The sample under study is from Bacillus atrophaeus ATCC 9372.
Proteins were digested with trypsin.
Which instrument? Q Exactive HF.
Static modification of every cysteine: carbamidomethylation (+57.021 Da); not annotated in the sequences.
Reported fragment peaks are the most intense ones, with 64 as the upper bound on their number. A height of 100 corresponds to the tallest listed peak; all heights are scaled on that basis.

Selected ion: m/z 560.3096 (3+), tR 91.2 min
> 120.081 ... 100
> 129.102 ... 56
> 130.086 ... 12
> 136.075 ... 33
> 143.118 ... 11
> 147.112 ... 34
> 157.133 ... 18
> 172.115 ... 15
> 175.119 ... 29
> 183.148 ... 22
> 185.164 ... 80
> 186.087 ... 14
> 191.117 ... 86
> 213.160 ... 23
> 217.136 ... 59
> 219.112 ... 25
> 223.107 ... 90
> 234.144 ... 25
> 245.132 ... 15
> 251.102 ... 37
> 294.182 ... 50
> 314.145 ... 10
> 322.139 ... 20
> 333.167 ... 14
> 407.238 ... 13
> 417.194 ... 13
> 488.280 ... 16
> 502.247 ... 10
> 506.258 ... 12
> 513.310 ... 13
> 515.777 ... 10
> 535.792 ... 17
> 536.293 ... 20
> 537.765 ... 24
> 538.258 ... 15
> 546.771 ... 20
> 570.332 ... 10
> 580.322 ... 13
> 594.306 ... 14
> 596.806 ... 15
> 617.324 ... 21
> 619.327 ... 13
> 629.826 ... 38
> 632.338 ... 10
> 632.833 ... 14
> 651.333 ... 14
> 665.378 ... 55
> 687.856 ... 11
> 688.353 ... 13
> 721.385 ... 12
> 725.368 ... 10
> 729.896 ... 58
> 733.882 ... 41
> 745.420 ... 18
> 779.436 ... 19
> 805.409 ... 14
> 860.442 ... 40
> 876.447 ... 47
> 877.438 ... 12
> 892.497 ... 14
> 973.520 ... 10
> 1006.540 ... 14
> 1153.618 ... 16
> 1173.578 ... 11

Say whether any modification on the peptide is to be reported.
No, there is none to report.

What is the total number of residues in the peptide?
14 residues.

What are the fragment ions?
* 147.112 = y1
* 294.182 = y2
* 538.258 = y4
* 651.333 = y5
* 779.436 = y6
* 892.497 = y7
* 1006.540 = y8
* 1153.618 = y9
* 733.882 = y12++
* 213.160 = b2
* 129.102 = y1-H2O
* 130.086 = y1-NH3
* 632.338 = y10-H2O++
* 632.833 = y10-NH3++
* 725.368 = y12-NH3++
* 185.164 = a2
* 314.145 = int. GQQ
* 120.081 = imm F

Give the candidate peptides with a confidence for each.
IVGQQFNIKLEDFK (99%)